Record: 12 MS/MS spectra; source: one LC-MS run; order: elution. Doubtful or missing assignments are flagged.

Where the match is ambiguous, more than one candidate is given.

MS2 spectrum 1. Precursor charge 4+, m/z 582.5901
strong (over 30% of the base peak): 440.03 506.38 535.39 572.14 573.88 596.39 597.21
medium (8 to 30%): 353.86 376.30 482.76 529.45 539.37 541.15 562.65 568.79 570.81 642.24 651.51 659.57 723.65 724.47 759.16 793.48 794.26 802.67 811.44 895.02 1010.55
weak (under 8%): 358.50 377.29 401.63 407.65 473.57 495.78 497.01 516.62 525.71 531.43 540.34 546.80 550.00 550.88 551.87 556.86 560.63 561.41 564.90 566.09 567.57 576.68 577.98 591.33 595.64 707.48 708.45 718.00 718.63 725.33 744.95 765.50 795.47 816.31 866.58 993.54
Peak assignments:
376.30,y1+ +K[TMT6plex]
539.37,y2+ +Y
596.39,y3+ +G
724.47,y4+ +Q
811.44,y5+ +S
1010.55,y7+ +QA
659.57,b5++
723.65,b6++ +Q
482.76,b6+++
759.16,b7++ +A
802.67,b8++ +S
535.39,b8+++
866.58,b9++ +Q
895.02,b10++ +G
651.51,b11+++ +Y
993.54,y7-NH3+
793.48,y5-H2O+ or b8-H2O++
377.29,y1+ 13C
540.34,y2+ 13C
725.33,y4+ 13C
Assignment: [TMT6plex]-K[TMT6plex]K[TMT6plex]EEDQASQGYK[TMT6plex] (secure)
Modified residues: a TMT 6/10/11-plex tag on the N-terminus, a TMT 6/10/11-plex tag on K1, a TMT 6/10/11-plex tag on K2 and a TMT 6/10/11-plex tag on K12; Explained intensity: 40%; Bond coverage: 7 of 11; Order taken from the database: K1-D5

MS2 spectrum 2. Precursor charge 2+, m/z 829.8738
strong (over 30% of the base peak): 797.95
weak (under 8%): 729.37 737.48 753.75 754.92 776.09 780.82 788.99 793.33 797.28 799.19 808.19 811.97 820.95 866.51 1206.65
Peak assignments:
793.33,y6+
866.51,b6+
1206.65,b9+ +PNE
820.95,precursor-H2O++
Assignment: [TMT6plex]-TTSSMEPNEM[Oxidation]MR (uncertain); alternatively [TMT6plex]-TTSSMEPNEMM[Oxidation]R (uncertain)
The peaks do not settle the modification site.

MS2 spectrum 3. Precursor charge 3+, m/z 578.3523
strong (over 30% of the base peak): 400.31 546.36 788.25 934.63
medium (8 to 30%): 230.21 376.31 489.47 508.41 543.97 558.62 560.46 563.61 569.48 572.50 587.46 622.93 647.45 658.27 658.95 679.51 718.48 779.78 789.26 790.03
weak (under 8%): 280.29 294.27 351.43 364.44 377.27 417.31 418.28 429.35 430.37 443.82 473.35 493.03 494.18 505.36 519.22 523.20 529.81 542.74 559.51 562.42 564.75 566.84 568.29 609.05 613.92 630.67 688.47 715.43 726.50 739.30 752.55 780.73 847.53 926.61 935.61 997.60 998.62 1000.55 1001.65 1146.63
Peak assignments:
376.31,y1+ +K[TMT6plex]
489.47,y2+ +L
560.46,y3+ +A
647.45,y4+ +S
718.48,y5+ +A
847.53,y6+ +E
934.63,y7+ +S
1146.63,y9+ +PD
294.27,b1++ +[TMT6plex]-K[TMT6plex]
400.31,b3++ +PD
443.82,b4++ +S
508.41,b5++ +E
543.97,b6++ +A
622.93,b8++ +SA
679.51,b9++ +L
997.60,b5-H2O+
998.62,b5-NH3+
613.92,b8-H2O++
587.46,b1+ or b7++
572.50,precursor-H2O+++
377.27,y1+ 13C
935.61,y7+ 13C
Assignment: [TMT6plex]-K[TMT6plex]PDSEASALK[TMT6plex] (secure)
Modified residues: a TMT 6/10/11-plex tag on the N-terminus, a TMT 6/10/11-plex tag on K1 and a TMT 6/10/11-plex tag on K10; Explained intensity: 48%; Bond coverage: 8 of 9; Order taken from the database: P2-D3

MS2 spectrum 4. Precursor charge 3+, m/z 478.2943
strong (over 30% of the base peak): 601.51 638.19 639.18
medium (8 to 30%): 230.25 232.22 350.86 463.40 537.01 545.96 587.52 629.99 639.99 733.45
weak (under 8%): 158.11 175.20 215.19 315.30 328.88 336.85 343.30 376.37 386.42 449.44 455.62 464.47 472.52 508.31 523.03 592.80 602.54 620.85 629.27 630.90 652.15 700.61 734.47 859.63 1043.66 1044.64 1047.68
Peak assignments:
175.20,y1+ +R
232.22,y2+ +G
508.31,y4+ +FE
733.45,y6+ +PQ
545.96,y7++ +K[TMT6plex]
700.61,b2+ +[TMT6plex]-IK[TMT6plex]
350.86,b2++
463.40,b4++ +PQ
601.51,b6++ +FE
629.99,b7++ +G
158.11,y1-NH3+
215.19,y2-NH3+
315.30,a1+
537.01,b5++ or y7-H2O++
472.52,precursor-H2O+++
734.47,y6+ 13C
Assignment: [TMT6plex]-IK[TMT6plex]PQFEGR (secure)
Modified residues: a TMT 6/10/11-plex tag on the N-terminus and a TMT 6/10/11-plex tag on K2; Explained intensity: 54%; Bond coverage: 5 of 7; Order taken from the database: P3-Q4, F5-E6

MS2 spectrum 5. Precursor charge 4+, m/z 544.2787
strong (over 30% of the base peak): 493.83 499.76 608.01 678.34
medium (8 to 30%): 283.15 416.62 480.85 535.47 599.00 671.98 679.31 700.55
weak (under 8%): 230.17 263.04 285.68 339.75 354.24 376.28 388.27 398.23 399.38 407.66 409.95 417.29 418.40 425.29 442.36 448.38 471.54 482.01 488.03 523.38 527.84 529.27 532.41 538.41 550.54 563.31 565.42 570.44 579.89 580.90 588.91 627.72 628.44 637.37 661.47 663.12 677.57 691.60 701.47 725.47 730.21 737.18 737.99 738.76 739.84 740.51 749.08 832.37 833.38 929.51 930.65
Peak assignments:
376.28,y1+ +K[TMT6plex]
570.44,y3+ +PP
418.40,y5++ +QH
608.01,y8++ +DTY
671.98,y9++ +Q
700.55,y10++ +G
749.08,y11++ +P
563.31,b3+ +[TMT6plex]-GEF
678.34,b4+ +D
832.37,b6+ +PG
480.85,b7++ +Q
588.91,b9++ +DT
599.00,y8-H2O++
493.83,y11-H2O+++
398.23,b2-H2O+
535.47,a3+
499.76,y11+++ or y6++
399.38,b2-H2O+ 13C
679.31,b4+ 13C
833.38,b6+ 13C
Assignment: [TMT6plex]-GEFDPGQDTYQHPPK[TMT6plex] (secure)
Modified residues: a TMT 6/10/11-plex tag on the N-terminus and a TMT 6/10/11-plex tag on K15; Explained intensity: 73%; Bond coverage: 9 of 14; Order taken from the database: G1-F3, D8-T9, Q11-H12

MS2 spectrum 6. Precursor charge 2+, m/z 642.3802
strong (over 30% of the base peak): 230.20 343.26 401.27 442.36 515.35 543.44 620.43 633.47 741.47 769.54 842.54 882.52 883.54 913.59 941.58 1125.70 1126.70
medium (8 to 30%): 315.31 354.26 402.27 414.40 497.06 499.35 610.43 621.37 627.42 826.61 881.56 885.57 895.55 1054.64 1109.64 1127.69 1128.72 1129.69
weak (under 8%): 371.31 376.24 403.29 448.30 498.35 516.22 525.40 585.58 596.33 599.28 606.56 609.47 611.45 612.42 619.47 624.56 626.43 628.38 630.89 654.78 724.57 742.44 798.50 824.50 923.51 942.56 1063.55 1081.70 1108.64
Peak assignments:
371.31,y3+ +PVR
515.35,y5+ +GS
741.47,y7+ +PE
842.54,y8+ +T
941.58,y9+ +V
343.26,b1+ +[TMT6plex]-L
442.36,b2+ +V
543.44,b3+ +T
769.54,b5+ +PE
826.61,b6+ +G
913.59,b7+ +S
1109.64,b9+ +PV
354.26,y3-NH3+
498.35,y5-NH3+
626.43,y6-H2O+
627.42,y6-NH3+
824.50,y8-H2O+
923.51,y9-H2O+
525.40,b3-H2O+
895.55,b7-H2O+
315.31,a1+
414.40,a2+
885.57,a7+
1081.70,a9+
633.47,precursor-H2O++
516.22,y5+ 13C
628.38,y6-NH3+ 13C
742.44,y7+ 13C
942.56,y9+ 13C
Assignment: [TMT6plex]-LVTPEGSPVR (secure)
Modified residues: a TMT 6/10/11-plex tag on the N-terminus; Explained intensity: 59%; Bond coverage: 7 of 9; Order taken from the database: P4-E5, P8-V9

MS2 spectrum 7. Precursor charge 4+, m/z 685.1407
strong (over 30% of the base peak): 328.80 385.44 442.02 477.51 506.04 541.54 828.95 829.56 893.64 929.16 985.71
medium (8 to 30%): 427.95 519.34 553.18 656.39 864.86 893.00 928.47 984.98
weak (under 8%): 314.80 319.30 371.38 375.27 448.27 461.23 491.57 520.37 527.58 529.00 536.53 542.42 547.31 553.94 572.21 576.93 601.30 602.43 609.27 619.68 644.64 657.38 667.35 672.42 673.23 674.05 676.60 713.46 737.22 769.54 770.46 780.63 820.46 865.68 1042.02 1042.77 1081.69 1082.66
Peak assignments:
601.30,y5+
672.42,y11++
737.22,y12++ +E
780.63,y13++ +S
828.95,y14++ +P
553.18,y14+++
864.86,y15++ +A
893.00,y16++ +G
928.47,y17++ +A
984.98,y18++ +I
448.27,b2+ +[TMT6plex]-FA
519.34,b3+ +A
656.39,b4+ +H
328.80,b4++
769.54,b5+ +L
385.44,b5++
442.02,b6++ +I
477.51,b7++ +A
506.04,b8++ +G
1081.69,b9+ +A
541.54,b9++
520.37,b3+ 13C
602.43,y5+ 13C
657.38,b4+ 13C
770.46,b5+ 13C
Assignment: [TMT6plex]-FAAHLIAGAPSEGSGALK[TMT6plex]PELSR (secure)
Modified residues: a TMT 6/10/11-plex tag on the N-terminus and a TMT 6/10/11-plex tag on K18; Explained intensity: 58%; Bond coverage: 12 of 22; Order taken from the database: F1-A2, G13-K18, P19-R23

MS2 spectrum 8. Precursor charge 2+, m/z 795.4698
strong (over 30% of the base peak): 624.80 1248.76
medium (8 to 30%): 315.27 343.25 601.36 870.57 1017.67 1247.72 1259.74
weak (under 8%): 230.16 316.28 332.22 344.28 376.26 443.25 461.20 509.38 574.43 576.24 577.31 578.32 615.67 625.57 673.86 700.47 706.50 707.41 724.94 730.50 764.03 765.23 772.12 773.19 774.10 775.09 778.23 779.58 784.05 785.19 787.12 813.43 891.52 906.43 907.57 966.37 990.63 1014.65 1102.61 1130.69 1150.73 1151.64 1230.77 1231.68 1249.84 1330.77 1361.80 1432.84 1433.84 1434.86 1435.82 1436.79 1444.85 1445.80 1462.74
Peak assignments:
577.31,y3+ +SNK[TMT6plex]
706.50,y4+ +E
1247.72,y9+
624.80,y9++
343.25,b1+ +[TMT6plex]-I
315.27,a1+
Assignment: [TMT6plex]-IPPFSLESNK[TMT6plex] (probable)
Modified residues: a TMT 6/10/11-plex tag on the N-terminus and a TMT 6/10/11-plex tag on K10; Explained intensity: 38%; Bond coverage: 3 of 9; Order taken from the database: P2-L6, S8-K10

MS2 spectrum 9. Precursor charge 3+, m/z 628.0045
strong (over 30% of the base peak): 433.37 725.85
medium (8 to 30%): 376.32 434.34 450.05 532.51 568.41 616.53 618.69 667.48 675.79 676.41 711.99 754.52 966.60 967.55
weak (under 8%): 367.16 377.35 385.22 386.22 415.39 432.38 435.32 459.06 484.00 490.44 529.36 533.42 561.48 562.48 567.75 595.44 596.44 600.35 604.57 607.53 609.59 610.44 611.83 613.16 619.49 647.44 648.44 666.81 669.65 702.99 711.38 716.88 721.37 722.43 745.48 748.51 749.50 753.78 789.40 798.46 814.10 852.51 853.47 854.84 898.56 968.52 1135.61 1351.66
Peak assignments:
376.32,y1+ +K[TMT6plex]
433.37,y2+ +G
647.44,y4+ +DV
748.51,y5+ +T
459.06,y7++ +PA
561.48,b3+ +[TMT6plex]-LFA
852.51,b5+ +C[Carbamidomethyl]M
966.60,b6+ +N
484.00,b6++
567.75,b8++ +PA
618.69,b9++ +T
675.79,b10++ +D
725.85,b11++ +V
450.05,y7-H2O++
609.59,b9-H2O++
666.81,b10-H2O++
532.51,y3+ or b7++
377.35,y1+ 13C
434.34,y2+ 13C
648.44,y4+ 13C
749.50,y5+ 13C
Assignment: [TMT6plex]-LFAC[Carbamidomethyl]MNPATDVGK[TMT6plex] (secure)
Modified residues: a TMT 6/10/11-plex tag on the N-terminus, carbamidomethylation on C4 and a TMT 6/10/11-plex tag on K13; Explained intensity: 62%; Bond coverage: 8 of 12; Order taken from the database: L1-A3, C4-M5, P7-A8

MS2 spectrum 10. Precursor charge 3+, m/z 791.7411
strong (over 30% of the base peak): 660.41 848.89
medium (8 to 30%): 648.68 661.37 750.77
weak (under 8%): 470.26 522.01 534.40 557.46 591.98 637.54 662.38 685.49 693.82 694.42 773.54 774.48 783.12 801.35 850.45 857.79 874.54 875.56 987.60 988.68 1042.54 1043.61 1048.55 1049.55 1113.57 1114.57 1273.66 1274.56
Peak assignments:
660.41,y5+
773.54,y6+ +L
874.54,y7+ +T
987.60,y8+ +L
1042.54,b8+
1113.57,b9+ +A
557.46,b9++
1273.66,b10+ +C[Carbamidomethyl]
637.54,b10++
693.82,b11++ +I
750.77,b12++ +L
848.89,b14-H2O++
661.37,y5+ 13C
1043.61,b8+ 13C
Assignment: [TMT6plex]-ESPDGNNVAC[Carbamidomethyl]ILTLPPYQR (probable)
Modified residues: a TMT 6/10/11-plex tag on the N-terminus and carbamidomethylation on C10; Explained intensity: 83%; Bond coverage: 7 of 18; Order taken from the database: E1-V8, P15-R19

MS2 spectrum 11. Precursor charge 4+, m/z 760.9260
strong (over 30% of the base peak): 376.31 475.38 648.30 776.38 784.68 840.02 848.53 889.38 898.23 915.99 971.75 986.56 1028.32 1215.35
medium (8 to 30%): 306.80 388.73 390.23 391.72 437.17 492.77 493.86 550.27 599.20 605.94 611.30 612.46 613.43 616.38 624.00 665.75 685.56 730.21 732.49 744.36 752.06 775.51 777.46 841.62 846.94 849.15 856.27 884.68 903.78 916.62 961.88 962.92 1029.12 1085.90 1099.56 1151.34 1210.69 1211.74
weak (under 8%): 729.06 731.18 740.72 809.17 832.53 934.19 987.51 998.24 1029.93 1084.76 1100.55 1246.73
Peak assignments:
376.31,y1+ +K[TMT6plex]
475.38,y2+ +V
612.46,y3+ +H
306.80,y3++
1210.69,y8+
605.94,y8++
784.68,y9++ +K[TMT6plex]
848.53,y10++ +Q
898.23,y11++ +V
971.75,y12++ +F
648.30,y12+++
1028.32,y13++ +L
1084.76,y14++ +L
809.17,y16+++ +C[Carbamidomethyl]P
884.68,y18+++ +PE
390.23,b1+ +[TMT6plex]-C[Carbamidomethyl]
616.38,b3+ +PE
776.38,b4+ +C[Carbamidomethyl]
986.56,b6+ +PL
1099.56,b7+ +L
1246.73,b8+ +F
624.00,b8++
915.99,b11++ +VQK[TMT6plex]
1085.90,b14++ +PEL
1151.34,b15++ +M
1215.35,b16++ +Q
889.38,b18+++ +HV
775.51,y9-H2O++
613.43,y3+ 13C
777.46,b4+ 13C
987.51,b6+ 13C
1100.55,b7+ 13C
1211.74,y8+ 13C
Assignment: [TMT6plex]-C[Carbamidomethyl]PEC[Carbamidomethyl]PLLFVQK[TMT6plex]PELMQHVK[TMT6plex] (secure)
Modified residues: a TMT 6/10/11-plex tag on the N-terminus, carbamidomethylation on C1, carbamidomethylation on C4, a TMT 6/10/11-plex tag on K11 and a TMT 6/10/11-plex tag on K19; Explained intensity: 65%; Bond coverage: 15 of 18; Order taken from the database: P2-E3, P12-L14

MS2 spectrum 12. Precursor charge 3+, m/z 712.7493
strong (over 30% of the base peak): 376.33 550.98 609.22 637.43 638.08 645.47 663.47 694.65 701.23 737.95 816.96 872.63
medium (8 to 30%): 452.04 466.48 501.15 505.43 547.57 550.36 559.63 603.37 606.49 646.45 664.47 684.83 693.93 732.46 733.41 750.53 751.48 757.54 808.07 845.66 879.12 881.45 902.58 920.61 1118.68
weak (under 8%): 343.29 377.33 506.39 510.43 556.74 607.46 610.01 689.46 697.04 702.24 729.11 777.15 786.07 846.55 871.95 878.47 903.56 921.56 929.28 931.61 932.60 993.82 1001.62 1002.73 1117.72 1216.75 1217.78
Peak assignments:
376.33,y1+ +K[TMT6plex]
505.43,y2+ +E
606.49,y3+ +T
663.47,y4+ +G
750.53,y5+ +S
920.61,y7+ +GL
510.43,y8++ +V
1118.68,y9+ +V
603.37,y10++ +S
343.29,b1+ +[TMT6plex]-I
931.61,b6+
466.48,b6++
1117.72,b8+ +SV
559.63,b8++
1216.75,b9+ +V
609.22,b9++
637.43,b10++ +G
693.93,b11++ +L
816.96,b14++ +SGT
881.45,b15++ +E
645.47,y4-H2O+
732.46,y5-H2O+
845.66,y6-H2O+
902.58,y7-H2O+
550.36,b8-H2O++
377.33,y1+ 13C
506.39,y2+ 13C
607.46,y3+ 13C
664.47,y4+ 13C
733.41,y5-H2O+ 13C
751.48,y5+ 13C
921.56,y7+ 13C
932.60,b6+ 13C
Assignment: [TMT6plex]-IPTYNISVVGLSGTEK[TMT6plex] (secure)
Modified residues: a TMT 6/10/11-plex tag on the N-terminus and a TMT 6/10/11-plex tag on K16; Explained intensity: 51%; Bond coverage: 11 of 15; Order taken from the database: P2-I6

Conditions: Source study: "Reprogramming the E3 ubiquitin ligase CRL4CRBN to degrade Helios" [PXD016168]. The material is from Homo sapiens. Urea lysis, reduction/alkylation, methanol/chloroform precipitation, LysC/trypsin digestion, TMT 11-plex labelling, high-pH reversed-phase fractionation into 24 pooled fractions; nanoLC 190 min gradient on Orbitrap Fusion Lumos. The sample: run type: fraction series; strain: Jurkat; material: cells; health: T-cell acute lymphoblastic leukemia cell line; time: 4 hours; tmt channels: vehicle (DMSO) x3, ALV1 1 µM, ALV2 1 µM; fraction: 24. Enzyme: trypsin. Measured on Orbitrap Fusion Lumos (CID). Expect fragment mass errors of up to 0.5 m/z.